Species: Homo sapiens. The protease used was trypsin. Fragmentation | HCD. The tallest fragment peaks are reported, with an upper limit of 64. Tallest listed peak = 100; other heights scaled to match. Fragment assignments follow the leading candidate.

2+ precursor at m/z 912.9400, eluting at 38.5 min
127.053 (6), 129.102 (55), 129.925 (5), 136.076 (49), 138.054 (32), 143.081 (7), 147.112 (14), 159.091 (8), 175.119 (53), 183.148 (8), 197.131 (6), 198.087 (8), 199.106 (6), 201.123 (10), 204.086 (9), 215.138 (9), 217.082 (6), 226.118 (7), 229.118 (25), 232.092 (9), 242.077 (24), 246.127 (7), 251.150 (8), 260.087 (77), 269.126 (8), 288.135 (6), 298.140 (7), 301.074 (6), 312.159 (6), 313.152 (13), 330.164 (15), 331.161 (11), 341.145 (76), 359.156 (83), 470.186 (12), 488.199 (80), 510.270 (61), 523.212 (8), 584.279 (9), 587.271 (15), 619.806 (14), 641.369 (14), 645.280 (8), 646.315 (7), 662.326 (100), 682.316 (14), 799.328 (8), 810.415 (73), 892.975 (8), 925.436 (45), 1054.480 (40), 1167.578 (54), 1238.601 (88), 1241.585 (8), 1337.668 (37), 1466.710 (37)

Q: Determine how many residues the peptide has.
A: The peptide has 16 residues.

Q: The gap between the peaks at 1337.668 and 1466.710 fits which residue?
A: The spacing comes out at 129.042. That corresponds to glutamate (E), residue mass 129.043.

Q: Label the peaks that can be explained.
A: {"1238.601": "y11", "359.156": "b3", "488.199": "b4", "260.087": "b2", "341.145": "b3-H2O", "810.415": "y7", "510.270": "y4", "175.119": "y1", "925.436": "y8", "1054.480": "y9", "1466.710": "y13", "1337.668": "y12", "229.118": "int VE", "242.077": "b2-H2O", "587.271": "b5", "330.164": "int TVE", "682.316": "y6", "619.806": "y11++", "470.186": "b4-H2O", "331.161": "a3", "201.123": "int TV", "584.279": "y10++", "232.092": "a2"}

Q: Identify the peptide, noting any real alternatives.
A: [Carbamyl]-DTVEVALEDKGDSTFR
Confidence in the match: 90%